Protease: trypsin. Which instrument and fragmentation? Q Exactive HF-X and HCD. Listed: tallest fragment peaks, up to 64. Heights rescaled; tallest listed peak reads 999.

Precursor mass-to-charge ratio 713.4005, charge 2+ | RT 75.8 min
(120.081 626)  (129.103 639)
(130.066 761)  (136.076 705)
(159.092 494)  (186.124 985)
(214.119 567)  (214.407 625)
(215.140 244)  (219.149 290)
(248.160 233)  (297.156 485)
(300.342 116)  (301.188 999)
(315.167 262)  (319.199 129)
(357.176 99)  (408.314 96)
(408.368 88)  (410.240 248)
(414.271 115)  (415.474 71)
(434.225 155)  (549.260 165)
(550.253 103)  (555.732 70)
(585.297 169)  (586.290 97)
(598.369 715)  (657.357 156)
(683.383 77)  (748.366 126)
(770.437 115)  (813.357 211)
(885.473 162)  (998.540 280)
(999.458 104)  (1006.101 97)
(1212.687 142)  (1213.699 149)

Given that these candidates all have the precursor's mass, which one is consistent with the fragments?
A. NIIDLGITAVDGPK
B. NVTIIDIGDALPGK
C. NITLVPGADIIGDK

Choice B, NVTIIDIGDALPGK.

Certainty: 0.99
Marked peaks: y3 (301.188); y4 (414.271); y7 (657.357); y8 (770.437); y9 (885.473); y12 (1212.687); b2 (214.119); b3 (315.167); y1-H2O (129.103); b3-H2O (297.156); b4-H2O (410.240); a2 (186.124); internal IGDA (357.176); y12+i (1213.699)